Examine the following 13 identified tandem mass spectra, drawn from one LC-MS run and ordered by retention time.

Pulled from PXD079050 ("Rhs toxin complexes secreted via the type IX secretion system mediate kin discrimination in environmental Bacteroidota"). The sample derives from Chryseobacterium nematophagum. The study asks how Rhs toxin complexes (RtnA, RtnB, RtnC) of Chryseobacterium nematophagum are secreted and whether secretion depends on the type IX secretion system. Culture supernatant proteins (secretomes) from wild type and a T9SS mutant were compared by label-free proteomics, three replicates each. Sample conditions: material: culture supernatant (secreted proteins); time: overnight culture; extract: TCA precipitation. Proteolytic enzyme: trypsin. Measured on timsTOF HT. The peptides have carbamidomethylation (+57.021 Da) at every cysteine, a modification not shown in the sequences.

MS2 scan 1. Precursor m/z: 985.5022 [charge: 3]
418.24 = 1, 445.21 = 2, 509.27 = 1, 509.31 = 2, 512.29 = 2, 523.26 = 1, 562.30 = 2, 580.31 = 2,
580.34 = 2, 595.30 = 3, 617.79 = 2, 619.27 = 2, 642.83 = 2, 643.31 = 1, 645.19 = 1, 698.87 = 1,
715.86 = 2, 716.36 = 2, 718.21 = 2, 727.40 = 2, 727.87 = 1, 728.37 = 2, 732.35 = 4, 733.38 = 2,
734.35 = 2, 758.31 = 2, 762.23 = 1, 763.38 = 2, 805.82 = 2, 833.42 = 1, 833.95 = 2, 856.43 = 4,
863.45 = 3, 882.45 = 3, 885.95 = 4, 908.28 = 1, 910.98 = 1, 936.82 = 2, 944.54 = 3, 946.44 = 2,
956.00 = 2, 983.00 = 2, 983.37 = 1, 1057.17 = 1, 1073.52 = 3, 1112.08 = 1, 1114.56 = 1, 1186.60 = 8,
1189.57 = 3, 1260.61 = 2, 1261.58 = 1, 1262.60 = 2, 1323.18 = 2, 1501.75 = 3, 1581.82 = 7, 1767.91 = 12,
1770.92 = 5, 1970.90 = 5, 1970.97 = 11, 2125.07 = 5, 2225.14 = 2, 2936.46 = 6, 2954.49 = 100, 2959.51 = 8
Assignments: 418.24 y3 | 595.30 y9^2 | 619.27 b6 | 698.87 b14^2 | 715.86 y12^2 | 716.36 y12^2 iso1 | 728.37 y5 | 732.35 b7 | 856.43 y6 | 1073.52 b11 | 1112.08 y21^2 | 1186.60 b12 | 1189.57 y9 | 1260.61 y10 | 1501.75 y13 | 1581.82 b17 | 2954.49 precursor
Best match: FYGGHGIVGGQIPLGAGIAFADQYFDRK (probable, 90%)

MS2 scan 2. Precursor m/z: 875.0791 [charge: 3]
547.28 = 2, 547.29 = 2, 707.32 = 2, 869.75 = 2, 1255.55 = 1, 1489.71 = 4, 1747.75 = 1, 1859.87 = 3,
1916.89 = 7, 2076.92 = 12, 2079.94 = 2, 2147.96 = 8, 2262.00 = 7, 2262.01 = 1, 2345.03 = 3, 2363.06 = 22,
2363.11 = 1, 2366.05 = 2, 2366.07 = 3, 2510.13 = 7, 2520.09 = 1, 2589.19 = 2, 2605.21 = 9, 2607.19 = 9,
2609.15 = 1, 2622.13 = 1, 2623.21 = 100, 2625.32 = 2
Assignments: 547.29 b5 | 707.32 b6 | 1489.71 y13 | 1859.87 y16 | 1916.89 y17 | 2076.92 y18 | 2147.96 y19 | 2262.00 y20 | 2345.03 y21-H2O | 2363.06 y21 | 2510.13 y22 | 2623.21 precursor
Best match: IFTNACGPCIGQWDREGAEKGEK (probable, 90%)

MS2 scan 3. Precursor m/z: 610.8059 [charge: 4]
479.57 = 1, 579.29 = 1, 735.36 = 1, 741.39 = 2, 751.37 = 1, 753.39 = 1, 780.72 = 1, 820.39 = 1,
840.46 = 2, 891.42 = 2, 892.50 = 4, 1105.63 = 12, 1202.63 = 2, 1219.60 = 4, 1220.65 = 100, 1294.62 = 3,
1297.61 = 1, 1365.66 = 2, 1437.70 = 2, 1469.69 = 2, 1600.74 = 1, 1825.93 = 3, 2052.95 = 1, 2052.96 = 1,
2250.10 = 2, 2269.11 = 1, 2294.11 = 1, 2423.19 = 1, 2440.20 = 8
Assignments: 479.57 y14^3 | 579.29 y11^2 | 735.36 b14^2 | 741.39 y7 | 820.39 b7 | 840.46 y8 | 891.42 b8 | 1294.62 y12 | 1365.66 y13 | 1469.69 b14 | 1600.74 b15 | 2052.95 b19 | 2250.10 y21-H2O | 2294.11 b22 | 2440.20 precursor
Best match: TAENKFEALAAHDAMVESHGALK (probable, 90%)

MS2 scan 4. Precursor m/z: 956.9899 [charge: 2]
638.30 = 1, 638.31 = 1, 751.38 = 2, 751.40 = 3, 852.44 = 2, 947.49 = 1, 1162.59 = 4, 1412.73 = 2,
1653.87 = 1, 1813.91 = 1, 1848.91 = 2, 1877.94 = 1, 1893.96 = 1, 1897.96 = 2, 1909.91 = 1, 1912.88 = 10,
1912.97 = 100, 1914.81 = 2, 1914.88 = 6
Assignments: 638.31 b6 | 751.40 b7 | 852.44 b8 | 947.49 y8 | 1162.59 y11 | 1412.73 y13 | 1653.87 y16 | 1813.91 y17 | 1912.97 precursor
Best match: VCGIAHITGGGLYENVPR (probable, 90%)

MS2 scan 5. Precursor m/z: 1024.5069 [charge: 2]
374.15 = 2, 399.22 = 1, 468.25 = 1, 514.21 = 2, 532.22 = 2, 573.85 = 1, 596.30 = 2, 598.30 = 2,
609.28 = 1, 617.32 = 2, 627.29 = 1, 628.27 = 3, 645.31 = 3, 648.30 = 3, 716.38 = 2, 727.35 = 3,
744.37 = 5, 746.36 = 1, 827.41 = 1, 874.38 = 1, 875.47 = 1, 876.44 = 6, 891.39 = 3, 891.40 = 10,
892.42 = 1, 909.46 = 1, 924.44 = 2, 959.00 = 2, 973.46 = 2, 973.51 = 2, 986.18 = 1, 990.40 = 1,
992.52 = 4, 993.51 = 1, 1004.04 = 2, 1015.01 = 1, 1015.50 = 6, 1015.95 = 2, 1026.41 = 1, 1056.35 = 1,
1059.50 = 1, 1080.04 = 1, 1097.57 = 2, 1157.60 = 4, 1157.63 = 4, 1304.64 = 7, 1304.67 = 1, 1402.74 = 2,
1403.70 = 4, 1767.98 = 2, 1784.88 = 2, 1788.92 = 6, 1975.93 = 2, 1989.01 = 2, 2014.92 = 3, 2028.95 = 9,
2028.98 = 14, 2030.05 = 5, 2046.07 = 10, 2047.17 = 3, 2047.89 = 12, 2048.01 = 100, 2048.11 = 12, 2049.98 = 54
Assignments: 374.15 b3 | 514.21 b5-H2O | 532.22 b5 | 627.29 b6-H2O | 628.27 b6-NH3 | 645.31 b6 | 716.38 a7 | 727.35 b7-NH3 | 744.37 b7 | 827.41 b8-CH4SO | 874.38 b8-NH3 | 876.44 y8 | 891.40 b8 | 959.00 y18^2 | 992.52 precursor-CH4SO^2 | 1015.50 precursor-H2O^2 | 1059.50 b10 | 1157.60 y11 | 1304.64 y12 | 1403.70 y13 | 1788.92 y17 | 2048.01 precursor
Best match: MQNGTLVM(ox)PAINVNDSVTK (confident, 99%)

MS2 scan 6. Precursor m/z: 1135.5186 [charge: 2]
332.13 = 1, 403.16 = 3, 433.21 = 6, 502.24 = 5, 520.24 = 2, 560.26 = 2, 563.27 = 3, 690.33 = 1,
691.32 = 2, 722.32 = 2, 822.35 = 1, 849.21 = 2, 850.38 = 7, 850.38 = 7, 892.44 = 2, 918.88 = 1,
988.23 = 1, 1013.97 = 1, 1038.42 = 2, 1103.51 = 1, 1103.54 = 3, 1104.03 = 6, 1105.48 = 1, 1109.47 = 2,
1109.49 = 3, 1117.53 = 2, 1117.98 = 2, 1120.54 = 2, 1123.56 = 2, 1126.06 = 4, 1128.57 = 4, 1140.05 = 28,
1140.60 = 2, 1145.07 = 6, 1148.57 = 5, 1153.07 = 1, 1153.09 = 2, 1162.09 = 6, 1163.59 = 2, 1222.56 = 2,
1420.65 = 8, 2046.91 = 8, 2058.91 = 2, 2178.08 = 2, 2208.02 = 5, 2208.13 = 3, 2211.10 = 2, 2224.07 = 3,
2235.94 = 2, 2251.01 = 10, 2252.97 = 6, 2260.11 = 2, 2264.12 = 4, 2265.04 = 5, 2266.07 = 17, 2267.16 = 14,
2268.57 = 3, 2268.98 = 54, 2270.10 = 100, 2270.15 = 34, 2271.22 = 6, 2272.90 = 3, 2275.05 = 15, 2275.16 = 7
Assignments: 332.13 b3 | 403.16 b4 | 502.24 b5 | 563.27 y4 | 691.32 y6 | 722.32 b7 | 822.35 y7 | 850.38 b8 | 1038.42 y9 | 1103.51 precursor-CH4SO^2 | 1109.47 y10 | 1222.56 y11 | 1420.65 y13
Best match: M(ox)PSAVGYQPTLASEMGAMQER (probable, 90%)

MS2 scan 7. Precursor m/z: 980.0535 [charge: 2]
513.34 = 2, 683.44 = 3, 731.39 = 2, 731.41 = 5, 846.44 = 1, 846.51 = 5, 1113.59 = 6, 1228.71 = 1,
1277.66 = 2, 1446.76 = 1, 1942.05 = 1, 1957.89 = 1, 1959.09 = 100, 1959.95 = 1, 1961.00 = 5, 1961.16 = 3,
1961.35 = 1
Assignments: 513.34 b5 | 683.44 b7 | 731.41 y7 | 846.44 y8 | 846.51 b8 | 1113.59 y11 | 1228.71 b12 | 1446.76 y14 | 1959.09 precursor
Best match: KIASLGIYPAVDPLASTSR (probable, 90%)

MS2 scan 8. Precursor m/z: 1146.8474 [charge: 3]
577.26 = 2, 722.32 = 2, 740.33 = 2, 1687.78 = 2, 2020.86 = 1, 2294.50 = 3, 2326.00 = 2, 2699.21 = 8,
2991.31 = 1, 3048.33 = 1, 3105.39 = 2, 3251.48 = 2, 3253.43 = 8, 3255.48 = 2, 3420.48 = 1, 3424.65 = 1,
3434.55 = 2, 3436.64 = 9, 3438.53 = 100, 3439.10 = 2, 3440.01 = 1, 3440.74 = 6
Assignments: 577.26 b6 | 722.32 b7-H2O | 740.33 b7 | 1687.78 y15 | 2020.86 y18 | 2326.00 y21 | 2699.21 y24 | 2991.31 y26 | 3048.33 y27 | 3438.53 precursor
Best match: SVFGGEYPYIGTFGEM(ox)PPTDGQEISEEDKDK (probable, 90%)

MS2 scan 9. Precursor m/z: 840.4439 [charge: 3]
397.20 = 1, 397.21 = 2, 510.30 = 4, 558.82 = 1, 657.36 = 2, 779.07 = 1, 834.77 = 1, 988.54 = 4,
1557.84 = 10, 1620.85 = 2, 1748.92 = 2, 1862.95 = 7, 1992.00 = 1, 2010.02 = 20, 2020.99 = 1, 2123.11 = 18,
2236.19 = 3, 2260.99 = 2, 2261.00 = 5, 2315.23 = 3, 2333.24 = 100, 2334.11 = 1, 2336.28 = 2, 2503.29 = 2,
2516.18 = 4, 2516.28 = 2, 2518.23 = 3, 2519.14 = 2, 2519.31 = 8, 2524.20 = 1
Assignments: 397.21 b4 | 510.30 b5 | 558.82 y11^2 | 657.36 b6 | 834.77 precursor-NH3^3 | 988.54 y10 | 1620.85 y15 | 1748.92 y16 | 1862.95 y17 | 1992.00 y18-H2O | 2010.02 y18 | 2123.11 y19 | 2236.19 y20 | 2315.23 y21-H2O | 2333.24 y21 | 2519.31 precursor
Best match: GEPIIFNQDEFIKPTSSIEGLGK (probable, 90%)

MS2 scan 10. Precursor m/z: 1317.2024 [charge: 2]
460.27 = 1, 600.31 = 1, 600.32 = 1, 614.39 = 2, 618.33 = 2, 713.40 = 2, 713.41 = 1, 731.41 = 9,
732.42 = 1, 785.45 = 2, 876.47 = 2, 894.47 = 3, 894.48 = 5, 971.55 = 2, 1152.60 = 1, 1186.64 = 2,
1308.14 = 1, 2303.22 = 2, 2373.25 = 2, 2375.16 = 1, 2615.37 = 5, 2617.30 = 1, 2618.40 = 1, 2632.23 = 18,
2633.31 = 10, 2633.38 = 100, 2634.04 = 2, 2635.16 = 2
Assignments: 600.31 b6-H2O | 614.39 y6 | 618.33 b6 | 713.40 b7-H2O | 731.41 b7 | 785.45 y8 | 876.47 b8-H2O | 894.47 b8 | 971.55 y10 | 1186.64 y12 | 2373.25 y23 | 2633.38 precursor
Best match: FLAQGTIYPDVIESQSVNGPSAVIK (probable, 90%)

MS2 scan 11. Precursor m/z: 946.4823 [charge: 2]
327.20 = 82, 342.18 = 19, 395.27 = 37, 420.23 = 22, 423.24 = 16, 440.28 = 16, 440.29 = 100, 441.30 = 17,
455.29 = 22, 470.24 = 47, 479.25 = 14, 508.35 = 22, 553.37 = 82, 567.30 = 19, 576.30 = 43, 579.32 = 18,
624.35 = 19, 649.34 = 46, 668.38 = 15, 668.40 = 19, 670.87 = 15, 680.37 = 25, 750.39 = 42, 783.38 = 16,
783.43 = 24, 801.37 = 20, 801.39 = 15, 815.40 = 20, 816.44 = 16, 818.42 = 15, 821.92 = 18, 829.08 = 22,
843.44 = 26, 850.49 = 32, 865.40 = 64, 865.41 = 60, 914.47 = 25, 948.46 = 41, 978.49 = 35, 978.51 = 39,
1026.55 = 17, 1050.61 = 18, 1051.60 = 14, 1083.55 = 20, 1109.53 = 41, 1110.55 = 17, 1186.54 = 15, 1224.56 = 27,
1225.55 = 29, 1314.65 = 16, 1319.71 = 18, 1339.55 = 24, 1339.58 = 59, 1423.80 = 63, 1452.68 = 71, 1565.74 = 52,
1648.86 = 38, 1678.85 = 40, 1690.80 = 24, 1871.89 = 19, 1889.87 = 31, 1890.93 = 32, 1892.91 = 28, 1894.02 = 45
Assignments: 327.20 b3 | 420.23 y3 | 440.29 b4 | 455.29 internal ILID | 553.37 b5 | 649.34 y6 | 668.40 b6 | 750.39 y7 | 783.38 y14^2 | 783.43 b7 | 865.41 y8 | 914.47 b8 | 978.49 y9 | 1109.53 y10 | 1224.56 y11 | 1225.55 y11 iso1 | 1314.65 b12 | 1339.58 y12 | 1452.68 y13 | 1565.74 y14 | 1678.85 y15
Best match: NVILIDDMIDTAGTLCK (confident, 99%)
Likely co-fragmented peptide: NLNQPLYSLGITGVFTR [z=2] - 342.18 b3 | 470.24 b4 | 579.32 y5 | 680.37 b6 | 850.49 y8 | 1423.80 y13

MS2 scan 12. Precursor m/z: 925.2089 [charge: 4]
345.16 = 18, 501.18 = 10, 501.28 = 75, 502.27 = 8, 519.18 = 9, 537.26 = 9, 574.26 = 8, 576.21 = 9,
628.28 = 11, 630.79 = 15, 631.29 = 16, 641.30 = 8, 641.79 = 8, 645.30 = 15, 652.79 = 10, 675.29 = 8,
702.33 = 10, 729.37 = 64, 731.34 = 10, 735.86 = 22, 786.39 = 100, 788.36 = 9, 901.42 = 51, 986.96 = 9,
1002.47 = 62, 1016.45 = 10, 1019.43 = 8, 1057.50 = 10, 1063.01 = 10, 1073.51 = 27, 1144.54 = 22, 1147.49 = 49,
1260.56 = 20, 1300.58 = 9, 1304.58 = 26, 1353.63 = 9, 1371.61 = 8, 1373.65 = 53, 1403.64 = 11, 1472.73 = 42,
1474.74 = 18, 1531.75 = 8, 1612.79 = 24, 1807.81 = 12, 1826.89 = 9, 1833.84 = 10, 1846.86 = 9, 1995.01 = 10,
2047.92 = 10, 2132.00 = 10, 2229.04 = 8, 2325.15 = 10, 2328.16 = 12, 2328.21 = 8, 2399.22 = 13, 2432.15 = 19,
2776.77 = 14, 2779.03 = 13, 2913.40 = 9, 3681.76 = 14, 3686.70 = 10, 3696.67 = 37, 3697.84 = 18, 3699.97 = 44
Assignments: 345.16 b3 | 574.26 b6 | 628.28 b7-NH3 | 645.30 b7 | 1019.43 b10 | 1147.49 b12 | 1260.56 b13 | 1373.65 b14 | 1472.73 b15 | 1995.01 y17 | 2047.92 b21 | 2325.15 y20
Best match: NMVTGAAQMDGAILVCAATDGPMPQTREHILLCR (probable, 90%)

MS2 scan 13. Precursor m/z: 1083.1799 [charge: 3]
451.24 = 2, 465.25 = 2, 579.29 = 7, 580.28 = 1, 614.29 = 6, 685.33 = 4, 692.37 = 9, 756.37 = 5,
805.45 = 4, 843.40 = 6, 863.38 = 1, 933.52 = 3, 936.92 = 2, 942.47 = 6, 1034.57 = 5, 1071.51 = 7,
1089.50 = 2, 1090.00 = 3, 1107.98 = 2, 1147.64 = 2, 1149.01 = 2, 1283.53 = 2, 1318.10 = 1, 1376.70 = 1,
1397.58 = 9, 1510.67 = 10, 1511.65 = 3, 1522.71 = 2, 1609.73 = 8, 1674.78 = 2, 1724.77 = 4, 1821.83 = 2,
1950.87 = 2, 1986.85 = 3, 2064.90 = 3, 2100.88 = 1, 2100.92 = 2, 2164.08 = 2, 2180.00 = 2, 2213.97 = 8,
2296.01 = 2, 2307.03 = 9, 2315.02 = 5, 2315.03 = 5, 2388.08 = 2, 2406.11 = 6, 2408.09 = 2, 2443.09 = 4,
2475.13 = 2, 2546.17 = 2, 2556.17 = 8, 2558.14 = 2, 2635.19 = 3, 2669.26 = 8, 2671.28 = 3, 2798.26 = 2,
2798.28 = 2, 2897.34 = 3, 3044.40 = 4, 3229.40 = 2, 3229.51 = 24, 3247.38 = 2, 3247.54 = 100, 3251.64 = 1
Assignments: 465.25 y4 | 579.29 y5 | 692.37 y6 | 805.45 y7 | 933.52 y8 | 1034.57 y9 | 1147.64 y10 | 1149.01 b20-H2O^2 | 1283.53 b11 | 1397.58 b12 | 1510.67 b13 | 1522.71 b26^2 | 1609.73 b14 | 1724.77 b15 | 1986.85 b17 | 2100.88 b18 | 2213.97 b19 | 2315.02 b20 | 2443.09 b21 | 2556.17 b22 | 2669.26 b23 | 2897.34 b25 | 3044.40 b26 | 3247.54 precursor
Best match: ATHYHNESDDINIVDFDNLTQIINNFGK (confident, 99%)
Likely co-fragmented peptide: SLYSSHMLDLSEESLEENLEVSAAYFER [z=3] - 614.29 y4 | 685.33 y5 | 756.37 y6 | 843.40 y7 | 942.47 y8 | 1071.51 y9 | 1821.83 b16 | 1950.87 b17 | 2064.90 b18 | 2307.03 b20 | 2406.11 b21 | 2798.28 b25